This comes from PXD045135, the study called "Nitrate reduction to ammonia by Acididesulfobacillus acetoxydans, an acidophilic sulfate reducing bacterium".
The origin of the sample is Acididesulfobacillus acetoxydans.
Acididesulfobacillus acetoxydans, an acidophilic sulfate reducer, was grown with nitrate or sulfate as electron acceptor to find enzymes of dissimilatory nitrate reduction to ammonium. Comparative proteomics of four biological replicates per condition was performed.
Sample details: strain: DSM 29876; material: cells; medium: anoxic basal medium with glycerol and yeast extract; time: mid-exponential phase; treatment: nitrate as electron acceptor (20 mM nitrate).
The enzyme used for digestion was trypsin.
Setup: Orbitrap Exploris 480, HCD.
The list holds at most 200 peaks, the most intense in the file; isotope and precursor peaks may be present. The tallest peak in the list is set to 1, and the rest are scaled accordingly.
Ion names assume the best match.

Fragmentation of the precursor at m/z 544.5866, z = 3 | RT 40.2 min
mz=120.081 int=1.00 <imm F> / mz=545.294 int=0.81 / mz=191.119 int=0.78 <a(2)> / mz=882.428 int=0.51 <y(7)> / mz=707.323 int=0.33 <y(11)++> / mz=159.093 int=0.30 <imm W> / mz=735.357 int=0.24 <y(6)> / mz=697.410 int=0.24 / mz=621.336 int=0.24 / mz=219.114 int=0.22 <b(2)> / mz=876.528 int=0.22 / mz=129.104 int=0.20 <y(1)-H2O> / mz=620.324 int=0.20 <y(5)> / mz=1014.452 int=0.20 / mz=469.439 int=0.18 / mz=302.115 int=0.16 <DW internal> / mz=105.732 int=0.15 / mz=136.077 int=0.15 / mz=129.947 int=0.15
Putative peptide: AFVDWMFDAMDRK (probable, 90%)
Theoretical neutral mass: 1630.7272 Da; Intensity explained: 63%; Protein match: Altronate oxidoreductase (DEACI_0488, A0A8S0VYP0); Organism: Acididesulfobacillus acetoxydans; Precursor neutral mass: 1630.738 Da; Order not shown by the fragments: A1-F2, V3-M6, A9-K13